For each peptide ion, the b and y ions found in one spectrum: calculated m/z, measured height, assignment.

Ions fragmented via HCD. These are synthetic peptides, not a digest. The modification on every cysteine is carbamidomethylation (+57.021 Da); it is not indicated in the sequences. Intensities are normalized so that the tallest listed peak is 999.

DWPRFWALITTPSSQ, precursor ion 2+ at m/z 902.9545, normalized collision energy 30
147.08 110 y1
234.11 240 y2
302.11 30 b2
321.14 60 y3
418.19 999 y4
480.23 10 b7^2
519.24 140 y5
536.77 30 b8^2
555.27 20 b4
593.31 10 b9^2
620.29 30 y6
733.37 20 y7
888.42 30 b6
959.45 60 b7
1072.54 110 b8
1185.62 130 b9
1286.67 50 b10
1387.72 160 b11

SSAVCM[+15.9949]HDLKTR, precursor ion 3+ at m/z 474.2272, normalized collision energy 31
175.07 310 b2
175.12 180 y1
246.11 100 b3
259.18 110 y4^2
276.17 80 y2
316.69 20 y5^2
345.18 20 b4
385.22 90 y6^2
404.26 80 y3
458.74 110 y7^2
517.35 110 y4
538.75 999 y8^2
588.29 799 y9^2
623.81 899 y10^2
632.37 160 y5
667.32 270 y11^2
769.43 160 y6
916.47 60 y7
1076.50 40 y8

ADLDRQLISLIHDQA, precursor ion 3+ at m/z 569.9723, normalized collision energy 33
187.07 170 b2
300.16 40 b3
350.17 170 b6^2
406.72 90 b7^2
470.20 519 y4
506.77 30 b9^2
571.28 50 b5
583.28 270 y5
647.37 40 y11^2
696.37 170 y6
699.34 579 b6
704.88 100 y12^2
745.90 50 b13^2
761.42 220 y13^2
783.40 829 y7
809.93 50 b14^2
812.43 999 b7
818.94 120 y14^2
896.48 140 y8
925.51 110 b8
1012.54 60 b9

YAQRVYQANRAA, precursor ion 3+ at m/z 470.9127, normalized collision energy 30
235.11 90 b2
260.14 30 b4^2
309.67 20 b5^2
431.24 70 y4
502.27 200 y5
519.27 40 b4
524.79 90 y9^2
588.82 779 y10^2
618.34 80 b5
624.33 999 y11^2
625.82 50 b10^2
630.33 140 y6
781.40 50 b6
793.40 50 y7
892.46 30 y8

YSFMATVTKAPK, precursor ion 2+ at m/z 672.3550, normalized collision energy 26
147.11 50 y1
244.17 470 y2
251.10 220 b2
315.20 250 y3
398.17 340 b3
408.25 50 y8^2
443.30 80 y4
473.77 100 y9^2
529.21 70 b4
544.35 260 y5
547.31 809 y10^2
590.82 509 y11^2
600.25 50 b5
643.41 240 y6
701.30 30 b6
744.46 639 y7
800.36 40 b7
815.50 999 y8
901.41 30 b8
946.54 609 y9
1029.51 50 b9
1093.61 320 y10
1100.54 260 b10
1180.64 120 y11

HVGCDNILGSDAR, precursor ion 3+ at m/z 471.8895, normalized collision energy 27
175.12 30 y1
227.60 10 b4^2
237.13 50 b2
246.16 310 y2
285.11 40 b5^2
294.16 20 b3
309.66 60 y6^2
342.13 120 b6^2
361.18 30 y3
398.67 90 b7^2
448.22 80 y4
454.19 80 b4
505.24 999 y5
569.21 90 b5
618.32 739 y6
683.26 739 b6
731.40 40 y7
796.34 460 b7